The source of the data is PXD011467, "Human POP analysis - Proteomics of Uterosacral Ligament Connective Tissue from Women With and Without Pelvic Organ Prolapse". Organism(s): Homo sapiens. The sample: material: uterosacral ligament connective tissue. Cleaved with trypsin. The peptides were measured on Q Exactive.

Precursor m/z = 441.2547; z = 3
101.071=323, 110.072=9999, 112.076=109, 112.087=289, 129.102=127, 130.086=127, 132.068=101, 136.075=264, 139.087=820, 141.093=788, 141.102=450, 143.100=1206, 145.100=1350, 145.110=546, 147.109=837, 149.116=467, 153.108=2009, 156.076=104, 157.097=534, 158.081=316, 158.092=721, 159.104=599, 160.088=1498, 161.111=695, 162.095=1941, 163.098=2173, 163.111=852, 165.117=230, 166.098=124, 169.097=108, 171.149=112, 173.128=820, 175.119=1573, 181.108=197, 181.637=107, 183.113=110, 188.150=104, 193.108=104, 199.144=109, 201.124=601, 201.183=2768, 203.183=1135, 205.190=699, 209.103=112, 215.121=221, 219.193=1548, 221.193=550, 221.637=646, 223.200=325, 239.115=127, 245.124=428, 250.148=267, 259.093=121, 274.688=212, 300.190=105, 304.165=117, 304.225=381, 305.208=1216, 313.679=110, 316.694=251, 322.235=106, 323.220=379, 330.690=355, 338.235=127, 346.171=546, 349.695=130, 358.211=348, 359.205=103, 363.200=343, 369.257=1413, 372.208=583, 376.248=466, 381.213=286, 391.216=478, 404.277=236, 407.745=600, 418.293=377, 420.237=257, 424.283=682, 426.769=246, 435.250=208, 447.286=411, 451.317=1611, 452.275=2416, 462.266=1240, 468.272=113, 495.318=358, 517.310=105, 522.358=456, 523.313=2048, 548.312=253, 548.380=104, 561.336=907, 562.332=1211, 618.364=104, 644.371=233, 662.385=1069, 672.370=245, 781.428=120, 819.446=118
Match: (itraq8)-FAHTVVTSR (prob. 0.99)
PTMs: an iTRAQ 8-plex tag on the N-terminus; Molecular formula: C52[13C]7H96N17[15N]O16; Source protein: Inter-alpha-trypsin inhibitor heavy chain H4 (ITIH4, Q14624); Protein positions: 48-56; Organism: Homo sapiens
Peak assignments:
m/z 175.119: y(1)
m/z 363.200: y(3)
m/z 462.266: y(4)
m/z 561.336: y(5)
m/z 662.385: y(6)
m/z 452.275: b(1)
m/z 523.313: b(2)
m/z 330.690: b(3)^2+
m/z 381.213: b(4)^2+
m/z 158.092: y(1)-NH3
m/z 245.124: y(2)-NH3
m/z 346.171: y(3)-NH3
m/z 644.371: y(6)-H2O
m/z 781.428: y(7)-H2O
m/z 391.216: y(7)-H2O^2+
m/z 372.208: b(4)-H2O^2+
m/z 424.283: a(1)
m/z 495.318: a(2)
m/z 435.250: p-H2O^3+
m/z 300.190: int TVV
m/z 110.072: imm. H
m/z 112.087: imm. R-NH3